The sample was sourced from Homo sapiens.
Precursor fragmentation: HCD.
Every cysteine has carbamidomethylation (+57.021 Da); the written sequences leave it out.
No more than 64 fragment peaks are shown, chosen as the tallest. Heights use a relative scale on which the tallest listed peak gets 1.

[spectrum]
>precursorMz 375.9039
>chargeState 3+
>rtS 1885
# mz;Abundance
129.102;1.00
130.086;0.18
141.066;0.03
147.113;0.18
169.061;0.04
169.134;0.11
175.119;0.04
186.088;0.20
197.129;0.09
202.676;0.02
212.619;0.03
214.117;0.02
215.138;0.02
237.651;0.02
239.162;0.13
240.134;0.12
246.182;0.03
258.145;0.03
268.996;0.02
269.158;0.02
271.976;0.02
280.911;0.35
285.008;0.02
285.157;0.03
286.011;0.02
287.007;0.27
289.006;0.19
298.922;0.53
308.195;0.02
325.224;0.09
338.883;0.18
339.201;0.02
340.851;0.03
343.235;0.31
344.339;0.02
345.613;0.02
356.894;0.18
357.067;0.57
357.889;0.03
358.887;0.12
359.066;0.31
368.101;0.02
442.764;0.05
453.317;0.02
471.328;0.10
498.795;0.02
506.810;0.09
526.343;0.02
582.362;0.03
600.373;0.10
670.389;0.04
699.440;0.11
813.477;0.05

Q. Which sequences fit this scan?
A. LKANVEKPVK
Reliability: 0.99

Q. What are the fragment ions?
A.
129.102,y1-18
130.086,y1-17
147.113,y1
246.182,y2
285.157,internal ANV
325.224,y3-18
343.235,y3
442.764,y8^2+
453.317,y4-18
471.328,y4
506.810,y9^2+
526.343,b5
582.362,y5-18
600.373,y5
699.440,y6
813.477,y7

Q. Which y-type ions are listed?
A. y1, y2, y3, y4, y5, y6, y7, y8 and y9.

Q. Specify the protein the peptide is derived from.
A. Golgi reassembly-stacking protein 1 (GORASP1, Q9BQQ3), residues 59 to 68; number of other genes with the same peptide: 1.